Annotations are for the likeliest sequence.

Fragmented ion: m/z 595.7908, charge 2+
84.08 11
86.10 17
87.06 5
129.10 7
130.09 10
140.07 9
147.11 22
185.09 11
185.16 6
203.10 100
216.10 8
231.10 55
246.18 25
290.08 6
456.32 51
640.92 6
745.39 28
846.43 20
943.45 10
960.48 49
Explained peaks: 84.08 Imm-K-17, 86.10 Imm-L/I, 87.06 Imm-N, 129.10 y1-18, 130.09 y1-17, 147.11 y1, 203.10 a2, 216.10 internal NT, 231.10 b2, 246.18 y2, 290.08 internal C[Carbamidomethyl]E, 456.32 y4, 745.39 y6, 846.43 y7, 943.45 y8-17, 960.48 y8
Peptide call: TENTC[Carbamidomethyl]EPIVK
P(correct): 99%
PTMs: carbamidomethylation on C5
Molecular formula: C49H83N13O19S
Backbone bonds with an ion: 6 of 9
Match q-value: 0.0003
Source protein: 24 kDa ookinete surface protein (Q04620)
Position in protein: 54-63
Order not fixed by the main ion series: T1-E2, C5-E6, P7-I8

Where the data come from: Proteolysis: trypsin. Instrument for these spectra: Q Exactive Plus.